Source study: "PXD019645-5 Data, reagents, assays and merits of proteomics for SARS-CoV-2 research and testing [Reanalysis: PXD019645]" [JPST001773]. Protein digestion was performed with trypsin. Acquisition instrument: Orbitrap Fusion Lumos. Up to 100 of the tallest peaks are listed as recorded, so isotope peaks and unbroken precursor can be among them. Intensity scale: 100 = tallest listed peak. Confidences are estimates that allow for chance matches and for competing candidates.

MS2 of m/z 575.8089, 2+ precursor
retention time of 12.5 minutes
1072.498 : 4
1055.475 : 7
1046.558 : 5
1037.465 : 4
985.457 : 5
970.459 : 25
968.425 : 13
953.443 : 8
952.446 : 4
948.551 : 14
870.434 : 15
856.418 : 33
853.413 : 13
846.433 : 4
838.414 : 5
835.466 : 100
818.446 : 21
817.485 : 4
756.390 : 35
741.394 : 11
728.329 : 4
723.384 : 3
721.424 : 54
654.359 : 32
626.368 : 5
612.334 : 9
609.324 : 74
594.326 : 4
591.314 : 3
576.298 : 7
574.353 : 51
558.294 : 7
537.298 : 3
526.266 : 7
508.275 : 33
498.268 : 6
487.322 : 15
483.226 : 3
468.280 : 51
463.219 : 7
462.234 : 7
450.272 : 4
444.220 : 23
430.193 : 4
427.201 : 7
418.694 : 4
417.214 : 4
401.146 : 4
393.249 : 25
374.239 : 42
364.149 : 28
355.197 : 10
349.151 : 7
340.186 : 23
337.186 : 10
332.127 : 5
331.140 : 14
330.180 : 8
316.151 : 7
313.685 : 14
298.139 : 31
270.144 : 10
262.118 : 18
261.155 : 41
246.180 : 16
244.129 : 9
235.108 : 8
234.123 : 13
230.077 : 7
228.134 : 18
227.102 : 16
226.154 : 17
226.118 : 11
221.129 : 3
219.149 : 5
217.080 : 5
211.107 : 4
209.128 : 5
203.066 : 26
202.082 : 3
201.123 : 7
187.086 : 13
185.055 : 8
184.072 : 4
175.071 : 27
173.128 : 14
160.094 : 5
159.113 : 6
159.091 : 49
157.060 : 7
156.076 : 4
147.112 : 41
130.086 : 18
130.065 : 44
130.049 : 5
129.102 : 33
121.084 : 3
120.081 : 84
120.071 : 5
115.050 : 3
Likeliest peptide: ESVNFSILNK (prob. 99%)
Modifications: none | Monoisotopic mass: 1149.6030 Da | Mass error: +0.2 ppm | Cleavages seen: 7 of 9 | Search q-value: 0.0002 | Precursor neutral mass: 1149.603 Da
Peaks accounted for: 120.081 imm(F); 121.084 imm(F) iso1; 129.102 y1-H2O; 130.086 y1-NH3; 147.112 y1; 217.080 b2; 244.129 y2-NH3; 261.155 y2; 298.139 b3-H2O; 316.151 b3; 331.140 int NFS-H2O; 349.151 int NFS; 374.239 y3; 430.193 b4; 462.234 int NFSI; 487.322 y4; 721.424 y6; 818.446 y7-NH3; 835.466 y7